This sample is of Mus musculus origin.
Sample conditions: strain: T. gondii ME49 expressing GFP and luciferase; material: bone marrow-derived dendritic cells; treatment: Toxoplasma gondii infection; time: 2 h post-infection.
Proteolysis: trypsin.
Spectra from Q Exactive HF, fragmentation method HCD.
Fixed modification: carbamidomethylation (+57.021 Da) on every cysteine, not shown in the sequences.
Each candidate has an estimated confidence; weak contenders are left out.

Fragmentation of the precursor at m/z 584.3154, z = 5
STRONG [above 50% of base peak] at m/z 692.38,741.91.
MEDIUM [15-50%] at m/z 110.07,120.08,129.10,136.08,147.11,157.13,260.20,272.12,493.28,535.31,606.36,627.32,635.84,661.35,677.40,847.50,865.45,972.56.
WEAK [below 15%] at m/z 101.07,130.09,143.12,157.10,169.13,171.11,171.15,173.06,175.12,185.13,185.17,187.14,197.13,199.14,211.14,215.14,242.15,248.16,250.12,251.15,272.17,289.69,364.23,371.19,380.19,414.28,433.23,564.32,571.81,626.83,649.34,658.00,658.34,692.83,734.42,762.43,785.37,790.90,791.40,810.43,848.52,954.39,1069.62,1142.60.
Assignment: ILHEIALGVNYLHNM[Oxidation]NPPLLHHDLK - very strong, 99%
Formula: C133H209N37O35S
Precursor error: -0.9 ppm
Share of listed intensity explained: 37%
Bonds covered: 13 of 24
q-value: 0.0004
Source protein: Receptor-interacting serine/threonine-protein kinase 2 (Ripk2, P58801)
Protein positions: 124-148
Species: Mus musculus
Assignments:
| m/z | ion |
|---|---|
| 110.07 | immonium H |
| 129.10 | y1-H2O |
| 130.09 | y1-NH3 |
| 136.08 | immonium Y |
| 147.11 | y1 |
| 242.15 | internal-ALG |
| 260.20 | y2 |
| 364.23 | b3 |
| 380.19 | internal-LHE |
| 493.28 | b4 |
| 535.31 | y9++ |
| 606.36 | b5 |
| 649.34 | y5 |
| 658.00 | y16+++ |
| 658.34 | y16+++ M+1 |
| 677.40 | b6 |
| 762.43 | y6 |
| 791.40 | y13++ |
| 847.50 | b8 |
| 972.56 | y8 |
| 1069.62 | y9 |